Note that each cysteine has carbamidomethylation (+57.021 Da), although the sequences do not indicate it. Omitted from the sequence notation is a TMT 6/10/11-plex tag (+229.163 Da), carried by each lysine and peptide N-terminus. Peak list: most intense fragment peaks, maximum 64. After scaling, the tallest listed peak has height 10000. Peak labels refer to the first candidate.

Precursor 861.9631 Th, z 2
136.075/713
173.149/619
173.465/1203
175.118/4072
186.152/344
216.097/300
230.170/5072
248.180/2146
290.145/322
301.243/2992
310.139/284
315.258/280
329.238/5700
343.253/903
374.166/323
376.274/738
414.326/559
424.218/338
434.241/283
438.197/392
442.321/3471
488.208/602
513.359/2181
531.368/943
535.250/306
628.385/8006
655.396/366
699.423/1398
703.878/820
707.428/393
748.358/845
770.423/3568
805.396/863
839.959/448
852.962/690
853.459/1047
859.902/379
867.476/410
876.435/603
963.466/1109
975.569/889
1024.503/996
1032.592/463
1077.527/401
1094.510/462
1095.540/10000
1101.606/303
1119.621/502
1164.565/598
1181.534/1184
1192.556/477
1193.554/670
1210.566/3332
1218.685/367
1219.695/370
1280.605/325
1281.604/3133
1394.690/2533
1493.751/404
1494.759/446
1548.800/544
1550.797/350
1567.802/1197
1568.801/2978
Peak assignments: 136.075 [immonium Y]; 175.118 [y1]; 216.097 [NT internal]; 230.170 [tag ion]; 290.145 [y2]; 301.243 [a1]; 329.238 [b1]; 374.166 [y3-NH3]; 414.326 [a2]; 442.321 [b2]; 488.208 [y4-NH3]; 513.359 [b3]; 628.385 [b4]; 699.423 [b5]; 748.358 [y7]; 852.962 [precursor-H2O^2+]; 853.459 [precursor-H2O^2+ isotope]; 975.569 [b7]; 1024.503 [y9]; 1032.592 [b8]; 1077.527 [y10-H2O]; 1095.540 [y10]; 1101.606 [b9-H2O]; 1119.621 [b9]; 1192.556 [y11-H2O]; 1193.554 [y11-H2O isotope]; 1210.566 [y11]; 1218.685 [b10]; 1219.695 [b10 isotope]; 1281.604 [y12]; 1394.690 [y13]; 1548.800 [b13]
Candidate sequences:
* VIAN[Deamidated]AYIGSVNTDR	high, 99%
Mods: deamidation on N4; Calculated mass: 1721.9151 Da; Bond coverage: 11 of 13; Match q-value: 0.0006; Organism: Chaetomium thermophilum; Precursor neutral mass: 1721.912 Da; Stretches of unproven order: Y6-I7, N11-T12

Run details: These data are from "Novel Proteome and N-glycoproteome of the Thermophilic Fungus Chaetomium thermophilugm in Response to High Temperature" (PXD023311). The sample originates from Thermochaetoides thermophila. The sample: strain: CGMCC 3.17990; material: mycelium; medium: CCM medium; time: 3 days growth; temperature: 30, 50 and 55 °C mixed in one TMT set; fraction: 17. Digest: trypsin. These are HCD spectra acquired on Q Exactive Plus.